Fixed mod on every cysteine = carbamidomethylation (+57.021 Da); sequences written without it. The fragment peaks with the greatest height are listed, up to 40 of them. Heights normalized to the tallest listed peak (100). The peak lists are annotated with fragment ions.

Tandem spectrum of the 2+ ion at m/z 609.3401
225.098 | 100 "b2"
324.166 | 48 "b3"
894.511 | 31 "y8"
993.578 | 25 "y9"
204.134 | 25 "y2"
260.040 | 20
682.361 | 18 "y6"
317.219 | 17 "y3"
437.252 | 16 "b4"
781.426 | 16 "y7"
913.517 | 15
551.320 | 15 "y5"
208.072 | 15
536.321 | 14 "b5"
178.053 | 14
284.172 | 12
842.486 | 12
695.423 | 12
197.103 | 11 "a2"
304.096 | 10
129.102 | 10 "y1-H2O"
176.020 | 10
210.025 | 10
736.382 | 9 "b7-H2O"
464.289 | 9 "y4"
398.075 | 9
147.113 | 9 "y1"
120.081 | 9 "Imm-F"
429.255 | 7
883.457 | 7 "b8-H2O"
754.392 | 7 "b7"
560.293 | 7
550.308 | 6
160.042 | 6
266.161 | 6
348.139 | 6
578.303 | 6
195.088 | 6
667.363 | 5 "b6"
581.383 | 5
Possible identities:
- SHVLVMSFIGK [confident]
Modified residues: none
Elemental formula: C56H92N14O14S
Cleavages seen: 9 of 10
Measured neutral mass: 1216.666 Da
Stretches of unproven order: S1-H2

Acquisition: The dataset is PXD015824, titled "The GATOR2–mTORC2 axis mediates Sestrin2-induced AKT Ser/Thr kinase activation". The sample material stems from Homo sapiens. Recorded for this sample: strain: HepG2; material: cell lysate; extract: anti-Flag pull-down; time: 24 h after adenovirus. The sample was digested using trypsin. These are HCD spectra acquired on Orbitrap Fusion.